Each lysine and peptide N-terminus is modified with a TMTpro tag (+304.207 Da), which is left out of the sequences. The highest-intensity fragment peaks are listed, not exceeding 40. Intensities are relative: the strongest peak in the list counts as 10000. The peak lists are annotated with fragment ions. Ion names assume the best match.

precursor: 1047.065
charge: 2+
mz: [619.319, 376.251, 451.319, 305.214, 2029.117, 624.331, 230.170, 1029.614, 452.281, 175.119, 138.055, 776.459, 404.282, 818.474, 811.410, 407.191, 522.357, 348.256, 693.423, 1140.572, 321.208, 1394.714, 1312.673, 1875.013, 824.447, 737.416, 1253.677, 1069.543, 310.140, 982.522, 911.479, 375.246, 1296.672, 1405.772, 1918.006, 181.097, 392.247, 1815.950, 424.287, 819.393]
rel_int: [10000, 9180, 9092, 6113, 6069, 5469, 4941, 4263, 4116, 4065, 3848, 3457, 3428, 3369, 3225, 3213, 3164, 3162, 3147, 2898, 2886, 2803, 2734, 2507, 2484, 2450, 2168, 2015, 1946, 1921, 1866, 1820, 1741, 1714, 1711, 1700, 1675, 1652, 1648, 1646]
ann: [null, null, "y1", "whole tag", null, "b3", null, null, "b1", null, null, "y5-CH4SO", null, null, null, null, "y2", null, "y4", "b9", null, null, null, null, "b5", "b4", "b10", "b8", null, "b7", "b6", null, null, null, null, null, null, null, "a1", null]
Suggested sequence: FGDLSSASAIM(ox)GNAK, probability 0.99
Bonds covered: 12 of 14; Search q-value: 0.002; Termini: one end was not made by the enzyme

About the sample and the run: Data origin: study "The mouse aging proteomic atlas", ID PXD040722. The material is from Mus musculus. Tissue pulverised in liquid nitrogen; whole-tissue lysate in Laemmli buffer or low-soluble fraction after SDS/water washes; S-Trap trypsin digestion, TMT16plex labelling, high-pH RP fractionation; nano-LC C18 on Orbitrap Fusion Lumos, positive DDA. The peptides result from digestion with trypsin. Acquired on Orbitrap Fusion Lumos.